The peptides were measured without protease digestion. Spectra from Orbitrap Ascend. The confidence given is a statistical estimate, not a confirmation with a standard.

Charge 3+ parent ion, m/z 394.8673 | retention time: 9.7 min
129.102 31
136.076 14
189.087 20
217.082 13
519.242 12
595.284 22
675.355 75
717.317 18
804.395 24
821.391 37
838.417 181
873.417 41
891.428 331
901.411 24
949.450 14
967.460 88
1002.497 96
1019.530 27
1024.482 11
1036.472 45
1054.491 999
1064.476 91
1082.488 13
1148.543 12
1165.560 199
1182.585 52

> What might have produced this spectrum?
KSESRQERY
Confidence: 99%

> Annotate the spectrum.
y8 1054.491, y6 838.417, y7 967.460, prec 1182.585, y8-H2O 1036.472, y6-NH3 821.391, y4 595.284, int. SE-CO 189.087, y7-H2O 949.450, Imm-Y 136.076, int. SE 217.082, y8-NH3²⁺ 519.242